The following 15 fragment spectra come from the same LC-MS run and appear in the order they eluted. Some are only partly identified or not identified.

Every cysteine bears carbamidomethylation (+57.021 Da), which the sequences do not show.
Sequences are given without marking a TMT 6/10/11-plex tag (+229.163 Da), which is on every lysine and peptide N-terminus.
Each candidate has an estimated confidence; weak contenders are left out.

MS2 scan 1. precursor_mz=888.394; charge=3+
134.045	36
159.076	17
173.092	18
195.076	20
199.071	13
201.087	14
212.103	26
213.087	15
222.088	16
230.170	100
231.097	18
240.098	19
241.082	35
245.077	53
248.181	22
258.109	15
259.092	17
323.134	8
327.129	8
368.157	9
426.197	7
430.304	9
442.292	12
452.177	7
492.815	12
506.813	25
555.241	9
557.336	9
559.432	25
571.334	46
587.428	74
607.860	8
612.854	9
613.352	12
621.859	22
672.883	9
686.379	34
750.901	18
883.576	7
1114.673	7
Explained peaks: y1 +D 134.045; b1 +K 587.428; b4 +PAQ 883.576; b4(2+) 442.292; b5(2+) +E 506.813; b6(2+) +E 571.334; b7(2+) +T 621.859; b8(2+) +E 686.379; b9(2+) +E 750.901; y2-H2O 245.077; b7-H2O(2+) 612.854; a1 559.432; int(AE-CO) 173.092; int(AE) 201.087; int(ET-H2O) 213.087; int(ET) 231.097; int(QE-H2O) 240.098; int(EE-H2O) 241.082; int(QE) 258.109; int(EE) 259.092; int(PAQE) 426.197; int(PAQEE) 555.241; cleaved tag 230.170; b7-H2O(2+) isotope 613.352
Suggested sequence: KPAQEETEETSSQES[Phospho]AEED selected as M+1
Match probability: 35%
Alternatives: KPAQEETEETSS[Phospho]QESAEED selected as M+1 25%; KPAQEETEETS[Phospho]SQESAEED selected as M+1 20%; KPAQEETEET[Phospho]SSQESAEED selected as M+1 10%
The doubt is over which residue is modified.
Taxon: Homo sapiens
Precursor neutral mass: 2662.160 Da (M+1 peak)

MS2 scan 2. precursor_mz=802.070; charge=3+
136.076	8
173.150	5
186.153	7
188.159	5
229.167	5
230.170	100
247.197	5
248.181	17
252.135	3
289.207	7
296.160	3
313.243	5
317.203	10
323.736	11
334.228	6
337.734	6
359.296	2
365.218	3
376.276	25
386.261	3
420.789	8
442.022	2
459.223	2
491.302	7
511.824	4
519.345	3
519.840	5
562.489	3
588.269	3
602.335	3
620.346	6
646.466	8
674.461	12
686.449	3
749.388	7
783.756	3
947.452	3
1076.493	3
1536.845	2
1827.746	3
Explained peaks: y1 +K 376.276; y2 +D 491.302; y3 +E 620.346; y4 +E 749.388; b1 +S 317.203; b2 +K 674.461; b2(2+) 337.734; b3(2+) +P 386.261; y3-H2O 602.335; y6-H3PO4 947.452; y7-H3PO4 1076.493; a1 289.207; a2 646.466; int(PPT) 296.160; int(PPTY) 459.223; int(PPTYE) 588.269; imm. Y 136.076; cleaved tag 230.170
Suggested sequence: SKPPPTYES[Phospho]EEEDK selected as M+1
Match probability: 65%
Alternatives: SKPPPTY[Phospho]ESEEEDK selected as M+1 25%; SKPPPT[Phospho]YESEEEDK selected as M+1 5%
The doubt is over which residue is modified.
Taxon: Homo sapiens
Precursor neutral mass: 2403.188 Da (M+1 peak)

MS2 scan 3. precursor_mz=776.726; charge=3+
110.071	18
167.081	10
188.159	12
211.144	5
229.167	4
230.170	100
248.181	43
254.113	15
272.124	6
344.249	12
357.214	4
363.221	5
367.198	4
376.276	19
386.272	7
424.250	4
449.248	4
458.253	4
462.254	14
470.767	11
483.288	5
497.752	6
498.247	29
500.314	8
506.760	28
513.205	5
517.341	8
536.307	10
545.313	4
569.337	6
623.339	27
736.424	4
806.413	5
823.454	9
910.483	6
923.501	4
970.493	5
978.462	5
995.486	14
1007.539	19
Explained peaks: y1 +K 376.276; y2 +C 536.307; y3 +S 623.339; y4 +L 736.424; y5 +S 823.454; y6 +S 910.483; y7 +P 1007.539; b1 +R 386.272; b2 +N 500.314; b2-NH3 483.288; b3-H3PO4 569.337; b4-H3PO4(2+) 363.221; b6-H3PO4(2+) 449.248; b7-H3PO4(2+) 506.760; int(PSS-H2O) 254.113; int(PSS) 272.124; cleaved tag 230.170
Suggested sequence: RNS[Phospho]RDGDPLPSSLSCK selected as M+1
Match probability: 98%
PTMs: phosphorylation on S3
Taxon: Homo sapiens
Precursor neutral mass: 2327.156 Da (M+1 peak)

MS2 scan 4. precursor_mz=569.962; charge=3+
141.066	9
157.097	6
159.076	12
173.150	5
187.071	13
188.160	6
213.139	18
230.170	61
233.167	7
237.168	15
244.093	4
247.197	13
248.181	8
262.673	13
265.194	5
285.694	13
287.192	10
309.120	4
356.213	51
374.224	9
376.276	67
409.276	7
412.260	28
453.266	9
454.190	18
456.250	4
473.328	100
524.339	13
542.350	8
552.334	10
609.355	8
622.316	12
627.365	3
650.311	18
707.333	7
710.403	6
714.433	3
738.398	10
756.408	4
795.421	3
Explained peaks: y1 +K 376.276; y2 +P 473.328; y2(2+) 237.168; y3(2+) +P 285.694; y5 +GS 714.433; b1 +G 287.192; b2 +S[Phospho] 454.190; b4 +PV 650.311; b5 +G 707.333; b2-H3PO4 356.213; b3-H3PO4 453.266; b4-H3PO4 552.334; b5-H3PO4 609.355; b6-H3PO4 738.398; b7-H3PO4 795.421; a4 622.316; int(GT-H2O) 141.066; int(VG) 157.097; int(GT) 159.076; int(GE) 187.071; int(GEG) 244.093; cleaved tag 230.170
Suggested sequence: GS[Phospho]PVGEGTGSPPK
Match probability: 99%
PTMs: phosphorylation on S2
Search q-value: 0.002
Taxon: Homo sapiens
Precursor neutral mass: 1706.864 Da

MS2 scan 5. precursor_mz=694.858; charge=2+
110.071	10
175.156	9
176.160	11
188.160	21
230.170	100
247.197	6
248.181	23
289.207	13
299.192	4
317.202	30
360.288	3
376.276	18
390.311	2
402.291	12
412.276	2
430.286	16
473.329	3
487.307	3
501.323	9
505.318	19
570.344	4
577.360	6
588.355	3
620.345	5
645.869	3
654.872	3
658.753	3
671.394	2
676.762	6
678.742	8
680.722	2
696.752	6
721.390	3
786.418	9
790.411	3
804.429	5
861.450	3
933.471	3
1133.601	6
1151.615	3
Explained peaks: y1 +K 376.276; y2 +E 505.318; y3 +D 620.345; y4 +T 721.390; b1 +S 317.202; b2 +L 430.286; b3 +A 501.323; y2-H2O 487.307; y5-H3PO4 790.411; y6-H3PO4 861.450; b2-H2O 412.276; b4-H3PO4 570.344; b5-H3PO4 671.394; b6-H3PO4 786.418; a1 289.207; a2 402.291; a3 473.329; prec-H3PO4(2+) 645.869; cleaved tag 230.170
Suggested sequence: SLAS[Phospho]TDEK
Match probability: 55%
Alternatives: SLAST[Phospho]DEK 40%
The doubt is over which residue is modified.
Taxon: Homo sapiens
Precursor neutral mass: 1387.701 Da

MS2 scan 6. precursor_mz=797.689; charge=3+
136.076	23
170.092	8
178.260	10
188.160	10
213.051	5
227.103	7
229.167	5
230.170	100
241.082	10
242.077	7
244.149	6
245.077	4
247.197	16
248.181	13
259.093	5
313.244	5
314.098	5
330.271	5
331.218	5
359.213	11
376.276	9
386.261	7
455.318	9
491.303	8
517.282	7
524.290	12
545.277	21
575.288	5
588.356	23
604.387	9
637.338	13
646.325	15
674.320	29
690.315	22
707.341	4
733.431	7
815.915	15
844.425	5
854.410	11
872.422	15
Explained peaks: y2 +KD 491.303; y3 +P 588.356; b1 +E 359.213; b3 +GE 545.277; b4 +E 674.320; b6 +PT 872.422; b6-H2O 854.410; a1 331.218; a3 517.282; a4 646.325; a6 844.425; imm. Y 136.076; cleaved tag 230.170
Suggested sequence: EGEEPTVY[Phospho]SDEEEPKD
Match probability: 60%
Alternatives: EGEEPTVYS[Phospho]DEEEPKD 30%
The doubt is over which residue is modified.
Taxon: Homo sapiens
Precursor neutral mass: 2390.045 Da

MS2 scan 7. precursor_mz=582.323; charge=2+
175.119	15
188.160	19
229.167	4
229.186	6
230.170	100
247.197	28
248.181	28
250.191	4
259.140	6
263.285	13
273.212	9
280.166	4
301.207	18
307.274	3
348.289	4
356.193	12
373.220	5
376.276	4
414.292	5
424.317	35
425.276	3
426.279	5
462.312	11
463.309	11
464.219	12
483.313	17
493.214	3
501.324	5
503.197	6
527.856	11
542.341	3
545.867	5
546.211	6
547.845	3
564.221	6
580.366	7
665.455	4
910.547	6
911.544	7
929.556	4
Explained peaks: y1 +R 175.119; y3 +PT 373.220; b1 +A 301.207; b2 +L 414.292; y2-NH3 259.140; y3-NH3 356.193; b3-H3PO4 483.313; b4-H3PO4 580.366; a1 273.212; cleaved tag 230.170
Suggested sequence: ALS[Phospho]PLPTR
Match probability: 98%
PTMs: phosphorylation on S3
Taxon: Homo sapiens
Precursor neutral mass: 1162.631 Da

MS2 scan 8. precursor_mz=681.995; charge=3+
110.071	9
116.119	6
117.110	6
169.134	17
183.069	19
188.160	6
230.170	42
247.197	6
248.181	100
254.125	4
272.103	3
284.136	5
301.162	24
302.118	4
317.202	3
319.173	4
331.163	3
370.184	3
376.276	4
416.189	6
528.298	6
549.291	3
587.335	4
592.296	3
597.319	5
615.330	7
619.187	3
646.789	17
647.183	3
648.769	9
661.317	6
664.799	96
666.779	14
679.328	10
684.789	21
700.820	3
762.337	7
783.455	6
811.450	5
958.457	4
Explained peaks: y3 +GSR 319.173; b3 +M[Oxidation]TN 592.296; b4 +S 679.328; y3-H2O 301.162; y4-H2O 416.189; y8-H3PO4 762.337; y10-H3PO4 958.457; b3-CH4SO 528.298; b4-CH4SO 615.330; b4-H2O 661.317; b6-CH4SO 811.450; cleaved tag 230.170
Suggested sequence: M[Oxidation]TNSPVLPVGS[Phospho]TTN[Deamidated]GSR
Match probability: 45%
Precursor neutral mass: 2042.963 Da

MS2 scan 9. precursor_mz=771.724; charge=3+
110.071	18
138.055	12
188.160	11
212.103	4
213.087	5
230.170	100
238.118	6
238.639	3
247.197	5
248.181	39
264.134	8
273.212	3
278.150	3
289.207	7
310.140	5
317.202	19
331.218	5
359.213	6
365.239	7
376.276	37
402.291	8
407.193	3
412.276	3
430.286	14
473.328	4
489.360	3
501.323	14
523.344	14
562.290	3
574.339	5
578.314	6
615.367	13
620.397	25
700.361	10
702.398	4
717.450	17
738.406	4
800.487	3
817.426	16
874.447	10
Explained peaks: y1 +K 376.276; y2 +F 523.344; y3 +P 620.397; y4 +P 717.450; b1 +S 317.202; b2 +I 430.286; b3 +A 501.323; b4 +N 615.367; b5 +S 702.398; b6 +D 817.426; b7 +G 874.447; y5-H3PO4 800.487; b2-H2O 412.276; a1 289.207; a2 402.291; a3 473.328; cleaved tag 230.170
Suggested sequence: SIANSDGPTAGSQT[Phospho]PPFK
Match probability: 85%
Alternatives: SIANSDGPTAGS[Phospho]QTPPFK 10%; SIANSDGPT[Phospho]AGSQTPPFK 5%
The doubt is over which residue is modified.
PTMs: phosphorylation on T14
Taxon: Homo sapiens
Precursor neutral mass: 2312.150 Da

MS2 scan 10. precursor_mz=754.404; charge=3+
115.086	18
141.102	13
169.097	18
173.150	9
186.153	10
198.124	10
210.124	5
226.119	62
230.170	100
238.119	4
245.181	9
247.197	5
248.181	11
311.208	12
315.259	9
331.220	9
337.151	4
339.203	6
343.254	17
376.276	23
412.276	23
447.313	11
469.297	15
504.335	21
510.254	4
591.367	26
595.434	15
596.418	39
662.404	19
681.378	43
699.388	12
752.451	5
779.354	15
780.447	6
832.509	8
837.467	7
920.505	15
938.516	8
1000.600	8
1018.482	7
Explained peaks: y1 +K 376.276; y2 +A 447.313; y3 +G 504.335; y4 +S 591.367; y5 +A 662.404; y7 +GL 832.509; y9 +PA 1000.600; b1 +L 343.254; b2 +S[Phospho] 510.254; b5 +GPD 779.354; b2-H3PO4 412.276; b3-H3PO4 469.297; b5-H3PO4 681.378; b6-H3PO4 780.447; b7-H3PO4 837.467; b8-H3PO4 938.516; b8-H2O 1018.482; a1 315.259; int(PA-CO) 141.102; int(PA) 169.097; int(PQ-CO) 198.124; int(PQ) 226.119; int(PAGL) 339.203; cleaved tag 230.170
Suggested sequence: LS[Phospho]GPDVGTPQPAGLASGAK
Match probability: 99%
PTMs: phosphorylation on S2
Taxon: Homo sapiens
Precursor neutral mass: 2260.190 Da

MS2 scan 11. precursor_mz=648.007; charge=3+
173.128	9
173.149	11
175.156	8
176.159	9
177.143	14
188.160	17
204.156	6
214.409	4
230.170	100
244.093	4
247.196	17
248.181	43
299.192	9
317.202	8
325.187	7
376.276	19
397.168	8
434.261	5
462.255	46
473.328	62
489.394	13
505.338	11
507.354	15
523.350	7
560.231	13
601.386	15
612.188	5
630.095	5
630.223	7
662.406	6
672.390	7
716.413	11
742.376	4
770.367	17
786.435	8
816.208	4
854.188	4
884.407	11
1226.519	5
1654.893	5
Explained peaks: y1 +K 376.276; y2 +P 473.328; y4 +GA 601.386; y5 +N[Deamidated] 716.413; b1 +S 317.202; b2 +Y[Phospho] 560.231; b4 +PL 770.367; b5 +N 884.407; a4 742.376; int(N[Deamidated]GA) 244.093; int(PLN) 325.187; cleaved tag 230.170
Suggested sequence: SY[Phospho]PLNAASLN[Deamidated]GAPK
Match probability: 55%
Alternatives: S[Phospho]YPLNAASLNGAPK selected as M+1 25%
Precursor neutral mass: 1940.999 Da

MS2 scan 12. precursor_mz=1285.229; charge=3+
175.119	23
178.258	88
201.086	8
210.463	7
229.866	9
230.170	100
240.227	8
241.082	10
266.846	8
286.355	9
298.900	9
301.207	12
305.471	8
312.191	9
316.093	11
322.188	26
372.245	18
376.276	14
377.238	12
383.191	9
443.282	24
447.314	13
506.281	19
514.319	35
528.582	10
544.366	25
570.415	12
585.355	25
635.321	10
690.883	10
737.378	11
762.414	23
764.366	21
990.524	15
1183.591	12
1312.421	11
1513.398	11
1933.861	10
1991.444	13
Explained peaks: y1 +R 175.119; y2 +F 322.188; y6 762.414; y8 +VE 990.524; b1 +F 377.238; b2 +E 506.281; b3 +E 635.321; b4 +E 764.366; int(PIT) 312.191; int(PVAD) 383.191; cleaved tag 230.170
Suggested sequence: FEEESKEPVADEEEEDS[Phospho]DDDVEPITEFR selected as M+1
Match probability: 60%
Alternatives: FEEES[Phospho]KEPVADEEEEDSDDDVEPITEFR selected as M+1 30%
The doubt is over which residue is modified.
Taxon: Homo sapiens
Precursor neutral mass: 3852.665 Da (M+1 peak)

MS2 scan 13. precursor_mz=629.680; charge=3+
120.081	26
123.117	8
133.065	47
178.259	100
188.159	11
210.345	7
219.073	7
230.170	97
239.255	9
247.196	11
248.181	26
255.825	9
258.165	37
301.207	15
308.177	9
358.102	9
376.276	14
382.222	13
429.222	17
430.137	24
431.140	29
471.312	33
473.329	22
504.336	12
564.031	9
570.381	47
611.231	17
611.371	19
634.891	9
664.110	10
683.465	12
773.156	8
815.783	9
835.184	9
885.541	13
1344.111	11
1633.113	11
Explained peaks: y1 +K 376.276; y2 +P 473.329; b1 +A 301.207; b3 +LG 471.312; b4 +V 570.381; b5 +I 683.465; imm. F 120.081; cleaved tag 230.170
Suggested sequence: ALGVISNFQSS[Phospho]PK selected as M+1
Match probability: 60%
Alternatives: ALGVISNFQS[Phospho]SPK selected as M+1 15%; ALGVIS[Phospho]NFQSSPK selected as M+1 15%
The doubt is over which residue is modified.
Taxon: Homo sapiens
Precursor neutral mass: 1886.018 Da (M+1 peak)

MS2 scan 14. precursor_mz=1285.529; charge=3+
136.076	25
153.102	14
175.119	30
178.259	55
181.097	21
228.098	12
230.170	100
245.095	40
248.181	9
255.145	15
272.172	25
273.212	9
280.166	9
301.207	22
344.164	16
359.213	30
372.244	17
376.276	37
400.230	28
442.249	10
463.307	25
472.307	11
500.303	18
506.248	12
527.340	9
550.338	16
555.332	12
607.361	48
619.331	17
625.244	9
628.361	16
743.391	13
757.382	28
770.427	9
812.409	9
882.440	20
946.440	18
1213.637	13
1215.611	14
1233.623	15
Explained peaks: y1 +R 175.119; y2 +P 272.172; y3 +Q 400.230; y6 +LED 757.382; b1 +A 301.207; b2 +A 372.244; b3 +Q 500.303; b4 +Q 628.361; b5 +D 743.391; y2-NH3 255.145; b6-H3PO4 812.409; a1 273.212; a3 472.307; int(PM[Oxidation]V) 344.164; cleaved tag 230.170
Suggested sequence: AAQQDS[Phospho]DS[Phospho]DGEALGGNPM[Oxidation]VAGFQDDVDLEDQPR selected as M+2
Match probability: 60%
Alternatives: AAQQDS[Phospho]DS[Phospho]DGEALGGN[Deamidated]PM[Oxidation]VAGFQDDVDLEDQPR selected as M+1 20%; AAQQDS[Phospho]DS[Phospho]DGEALGGNPM[Oxidation]VAGFQ[Deamidated]DDVDLEDQPR selected as M+1 5%
The 1 Da shift has two readings: isotope or deamidation.
Taxon: Homo sapiens
Precursor neutral mass: 3853.565 Da (M+2 peak)

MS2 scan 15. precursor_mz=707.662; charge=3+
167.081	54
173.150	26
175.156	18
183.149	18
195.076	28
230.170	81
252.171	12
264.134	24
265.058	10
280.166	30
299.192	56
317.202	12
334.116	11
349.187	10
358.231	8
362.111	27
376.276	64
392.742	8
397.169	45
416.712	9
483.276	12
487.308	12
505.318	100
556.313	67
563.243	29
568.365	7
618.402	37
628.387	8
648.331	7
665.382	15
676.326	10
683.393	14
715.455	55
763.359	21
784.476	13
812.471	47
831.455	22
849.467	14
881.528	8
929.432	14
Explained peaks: y1 +K 376.276; y2 +E 505.318; y3 +L 618.402; y4 +P 715.455; y4(2+) 358.231; b1 +S[Phospho] 397.169; y2-H2O 487.308; y5-H3PO4 784.476; y5-H3PO4(2+) 392.742; y6-H3PO4 881.528; b3-H3PO4 483.276; b3-H2O 563.243; b4-H2O 676.326; b5-H3PO4 683.393; b5-H2O 763.359; int(PS[Phospho]) 265.058; int(PS[Phospho]P) 362.111; cleaved tag 230.170
Suggested sequence: S[Phospho]PSLSPS[Phospho]PPS[Phospho]PLEK
Match probability: 80%
Alternatives: S[Phospho]PSLS[Phospho]PSPPS[Phospho]PLEK 15%
The doubt is over which residue is modified.
Taxon: Homo sapiens
Precursor neutral mass: 2119.964 Da

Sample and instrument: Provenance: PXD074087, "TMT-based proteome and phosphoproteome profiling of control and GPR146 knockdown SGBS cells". Organism: Homo sapiens. Experimental condition: strain: SGBS; material: preadipocyte cells; extract: TiO2-enriched phosphopeptides; multiplexed conditions: control and GPR146 knockdown, 3 replicates each. Protease: trypsin. Data were collected with HCD fragmentation on Orbitrap Fusion Lumos.